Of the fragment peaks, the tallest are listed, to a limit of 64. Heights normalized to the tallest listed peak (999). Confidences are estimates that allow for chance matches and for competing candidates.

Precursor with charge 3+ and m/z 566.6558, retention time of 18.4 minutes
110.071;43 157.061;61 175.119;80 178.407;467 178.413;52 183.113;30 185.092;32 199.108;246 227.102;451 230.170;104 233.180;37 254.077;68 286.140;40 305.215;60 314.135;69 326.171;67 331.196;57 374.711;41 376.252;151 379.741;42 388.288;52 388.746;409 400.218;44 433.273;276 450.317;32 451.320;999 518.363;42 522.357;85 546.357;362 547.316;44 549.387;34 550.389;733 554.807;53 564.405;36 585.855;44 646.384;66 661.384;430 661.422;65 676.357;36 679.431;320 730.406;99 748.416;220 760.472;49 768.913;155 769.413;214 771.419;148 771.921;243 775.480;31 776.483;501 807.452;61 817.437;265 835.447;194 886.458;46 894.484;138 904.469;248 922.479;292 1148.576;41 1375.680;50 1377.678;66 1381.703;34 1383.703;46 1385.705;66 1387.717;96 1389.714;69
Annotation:
m/z 185.092: internal SP
m/z 199.108: internal PE-CO
m/z 227.102: internal PE
m/z 286.140: internal GID
m/z 305.215: cleaved tag
m/z 314.135: internal SPE
m/z 326.171: internal PEV
m/z 376.252: b1
m/z 379.741: y4-H2O^2+
m/z 388.746: y4^2+
m/z 433.273: b2
m/z 451.320: y1
m/z 518.363: a3
m/z 546.357: b3
m/z 550.389: y2
m/z 661.384: b4
m/z 661.422: y3-H2O
m/z 679.431: y3
m/z 730.406: b5-H2O
m/z 748.416: b5
m/z 776.483: y4
m/z 807.452: a6
m/z 817.437: b6-H2O
m/z 835.447: b6
m/z 894.484: a7
m/z 904.469: b7-H2O
m/z 922.479: b7
m/z 1148.576: b9
Candidate: [+304.2071]-AGIDSSSPEVK[+304.2071]
Probability: 0.99
Calculated mass: 1696.9493 Da | Mass error: -2.2 ppm | Backbone bonds with an ion: 10 of 10 | Source protein: Poly(rC)-binding protein 1 (PCBP1, Q15365) | Residues: 258-268 | Species: Homo sapiens | Observed mass: 1696.946 Da | Specificity: one end was not made by the enzyme | Stretches of unproven order: none

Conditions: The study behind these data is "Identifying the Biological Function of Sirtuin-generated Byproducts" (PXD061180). Sampled organism(s): Homo sapiens. The sample: strain: HCT116; material: cell lysate; extract: soluble fraction after 48-58 °C heat gradient; multiplexed treatments: water control, O-acetyl-ADP-ribose, ADP-ribose, nicotinamide, NAD, AMP (1 mM each). Digestion protease: trypsin. Acquisition: HCD on Orbitrap Fusion Lumos.